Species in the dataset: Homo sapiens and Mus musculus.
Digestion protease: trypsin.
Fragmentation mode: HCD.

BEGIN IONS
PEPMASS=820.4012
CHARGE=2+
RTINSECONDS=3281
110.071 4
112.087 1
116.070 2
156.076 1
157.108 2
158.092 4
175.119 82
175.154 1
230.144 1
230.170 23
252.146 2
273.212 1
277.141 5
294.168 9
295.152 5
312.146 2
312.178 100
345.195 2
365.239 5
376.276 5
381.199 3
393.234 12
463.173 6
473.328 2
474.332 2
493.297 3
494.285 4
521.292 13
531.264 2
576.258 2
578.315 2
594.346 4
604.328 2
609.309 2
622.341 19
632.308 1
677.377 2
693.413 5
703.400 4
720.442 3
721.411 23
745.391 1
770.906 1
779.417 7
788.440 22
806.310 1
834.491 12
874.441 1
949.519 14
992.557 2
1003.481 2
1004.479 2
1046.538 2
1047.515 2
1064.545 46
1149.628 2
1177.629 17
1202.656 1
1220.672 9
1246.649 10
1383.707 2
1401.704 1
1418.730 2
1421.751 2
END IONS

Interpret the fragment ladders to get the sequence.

The precursor sits at m/z 820.4012 with charge 2+, so the neutral mass is 1638.788 Da.

Take water plus a proton (19.018) as the start and read the y series from the C-terminus:
y1 175.119: +156.101 = R
y2 312.178: +137.059 = H
y3 463.173: +150.995 = C(+47.98)
y4 576.258: +113.085 = L/I
y6 806.310: +230.052 = maybe D + D
From the last y ion up to MH+: 833.49 = an unread stretch

Reading the b ions from the N-terminus, with a proton (1.007) as the start:
b1 393.234: +392.227 = Y with the terminal +229.16
b2 521.292: +128.058 = Q
b3 622.341: +101.049 = T
b4 721.411: +99.070 = V
b5 834.491: +113.080 = L/I
b6 949.519: +115.028 = D
b7 1064.545: +115.026 = D
b8 1177.629: +113.084 = L/I
Going from the last b ion to the whole peptide (MH+ minus water): 444.16 = an unread stretch

[TMT6plex]-YQTVIDDIC[Trioxidation]HR, calculated mass 1638.787 Da, is the peptide that was matched. These steps cannot tell L from I.

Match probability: 0.90
Assigned peaks:
312.18: y2
175.12: y1
1064.55: b7
230.17: tag ion
721.41: b4
622.34: b3
1177.63: b8
949.52: b6
521.29: b2
393.23: b1
834.49: b5
294.17: y2-H2O
463.17: y3
693.41: a4
365.24: a1
295.15: y2-NH3
703.40: b4-H2O
158.09: y1-NH3
110.07: immonium H
594.35: a3
493.30: a2
604.33: b3-H2O
1149.63: a8
157.11: y1-H2O
576.26: y4
1047.52: b7-NH3
1046.54: b7-H2O
806.31: y6
112.09: immonium R-NH3